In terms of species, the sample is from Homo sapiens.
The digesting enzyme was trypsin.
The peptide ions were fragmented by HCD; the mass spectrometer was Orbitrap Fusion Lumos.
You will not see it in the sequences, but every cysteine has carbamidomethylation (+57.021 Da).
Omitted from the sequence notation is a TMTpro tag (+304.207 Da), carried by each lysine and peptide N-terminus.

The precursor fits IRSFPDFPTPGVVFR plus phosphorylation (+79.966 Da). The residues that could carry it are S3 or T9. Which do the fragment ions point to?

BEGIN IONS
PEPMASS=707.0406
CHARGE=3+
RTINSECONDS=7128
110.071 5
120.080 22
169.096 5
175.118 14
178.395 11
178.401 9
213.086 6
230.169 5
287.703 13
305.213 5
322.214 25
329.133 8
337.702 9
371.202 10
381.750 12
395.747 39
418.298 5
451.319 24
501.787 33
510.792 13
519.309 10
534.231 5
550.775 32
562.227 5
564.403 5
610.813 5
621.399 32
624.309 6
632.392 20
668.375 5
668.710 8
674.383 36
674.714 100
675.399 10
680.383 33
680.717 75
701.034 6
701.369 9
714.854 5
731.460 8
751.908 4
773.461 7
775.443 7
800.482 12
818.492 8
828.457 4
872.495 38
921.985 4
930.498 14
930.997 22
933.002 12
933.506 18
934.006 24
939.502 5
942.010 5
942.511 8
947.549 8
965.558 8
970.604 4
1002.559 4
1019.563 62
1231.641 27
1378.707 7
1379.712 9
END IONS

b6^2 at 550.775, y8 at 872.495 and y9 at 1019.563: consistent with S3, not with T9. S3 bears the modification, and the peptide is IRS[+79.9663]FPDFPTPGVVFR.

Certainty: 99%
Identified fragments:
1019.563,y9
395.747,b4-H3PO4^2
872.495,y8
674.383,precursor-H3PO4^3
501.787,b6-H3PO4^2
550.775,b6^2
1231.641,y11
322.214,b3-H3PO4^2
120.080,F immonium
175.118,y1
287.703,b2^2
371.202,b3^2
1379.712,y12+i
701.369,precursor-NH3^3
337.702,y6^2
1378.707,y12
775.443,y7
624.309,b7^2
213.086,internal PD
701.034,precursor-H2O^3
418.298,b1
305.213,tag ion
1002.559,b6-H3PO4